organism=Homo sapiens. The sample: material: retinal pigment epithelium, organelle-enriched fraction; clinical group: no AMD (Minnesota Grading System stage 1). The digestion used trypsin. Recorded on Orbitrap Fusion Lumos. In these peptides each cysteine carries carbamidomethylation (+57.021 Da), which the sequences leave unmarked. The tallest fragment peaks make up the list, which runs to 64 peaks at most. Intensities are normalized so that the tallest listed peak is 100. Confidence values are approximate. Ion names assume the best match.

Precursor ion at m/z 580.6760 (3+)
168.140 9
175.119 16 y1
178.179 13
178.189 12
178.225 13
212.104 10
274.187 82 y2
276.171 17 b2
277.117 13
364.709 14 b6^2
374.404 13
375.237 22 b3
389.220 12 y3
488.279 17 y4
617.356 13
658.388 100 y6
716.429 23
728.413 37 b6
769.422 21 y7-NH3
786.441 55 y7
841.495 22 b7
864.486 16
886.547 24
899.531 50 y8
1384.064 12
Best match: FKVPQQILQGLVDVR
Certainty: 99%
Next best: n/a
Elemental formula: C80H134N22O21
Theoretical neutral mass: 1739.0094 Da
Explained intensity: 73%
Bonds covered: 10 of 14
Protein: Monoacylglycerol lipase ABHD6 (ABHD6, Q9BV23)
Protein positions: 222-236
Protein's organism: Homo sapiens
Neutral mass: 1739.006 Da
Order not shown by the fragments: F1-K2, P4-Q6, G10-L11